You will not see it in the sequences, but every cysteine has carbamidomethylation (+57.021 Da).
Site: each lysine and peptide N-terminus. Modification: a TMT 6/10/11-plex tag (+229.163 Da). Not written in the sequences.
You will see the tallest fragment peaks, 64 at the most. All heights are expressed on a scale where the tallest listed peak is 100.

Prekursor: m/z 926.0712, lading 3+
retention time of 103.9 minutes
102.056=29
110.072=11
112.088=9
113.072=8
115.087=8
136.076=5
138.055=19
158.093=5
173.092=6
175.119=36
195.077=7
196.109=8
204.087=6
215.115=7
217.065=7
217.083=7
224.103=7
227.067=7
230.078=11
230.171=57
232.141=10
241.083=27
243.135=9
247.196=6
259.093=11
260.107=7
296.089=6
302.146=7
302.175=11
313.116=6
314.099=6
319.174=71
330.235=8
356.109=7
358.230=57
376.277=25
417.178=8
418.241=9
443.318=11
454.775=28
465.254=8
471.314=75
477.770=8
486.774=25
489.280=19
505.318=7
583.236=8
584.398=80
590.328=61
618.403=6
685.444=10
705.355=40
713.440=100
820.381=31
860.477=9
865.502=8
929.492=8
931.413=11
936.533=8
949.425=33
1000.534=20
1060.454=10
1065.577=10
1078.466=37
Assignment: QILEM(ox)S(ph)AEEDNLEEDDTAVSGR (almost certain, 99%)
Modifications: oxidation on M5 and phosphorylation on S6 | Elemental formula: C106[13C]4H180N28[15N]O50PS | Calculated mass: 2775.1997 Da | Precursor mass error: -2.8 ppm | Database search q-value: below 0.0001 | Protein's organism: Mus musculus | Measured neutral mass: 2775.192 Da | Order not fixed by the main ion series: S6-L12
Peaks accounted for: {"b(4)": 713.440, "b(3)": 584.398, "b(2)": 471.314, "y(3)": 319.174, "y(6)": 590.328, "whole tag": 230.171, "b(1)": 358.230, "y(7)": 705.355, "y(10)": 1078.466, "y(1)": 175.119, "y(9)": 949.425, "y(8)": 820.381, "immonium E": 102.056, "int EE-H2O": 241.083, "b(7)-H3PO4": 1000.534, "y(5)": 489.280, "int EE": 259.093, "a(2)": 443.318, "y(9)-H2O": 931.413, "int DN": 230.078, "a(4)": 685.444, "y(10)-H2O": 1060.454, "y(2)": 232.141, "y(4)": 418.241, "b(5)": 860.477, "int LE": 243.135, "immonium R-NH3": 112.088, "b(6)-H3PO4": 929.492, "a(1)": 330.235, "y(3)-NH3": 302.146, "int DT": 217.083, "y(2)-NH3": 215.115, "int TA": 173.092, "y(1)-NH3": 158.093}

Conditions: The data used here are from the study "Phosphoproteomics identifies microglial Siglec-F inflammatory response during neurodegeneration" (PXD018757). The sample derives from Mus musculus. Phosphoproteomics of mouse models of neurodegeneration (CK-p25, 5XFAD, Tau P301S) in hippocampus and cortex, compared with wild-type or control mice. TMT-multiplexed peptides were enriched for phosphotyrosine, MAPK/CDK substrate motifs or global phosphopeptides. The sample: method: TMT labelled, phosphopeptide enrichment, LC-MS/MS. Proteins were digested with trypsin. Peptide fragmentation: HCD.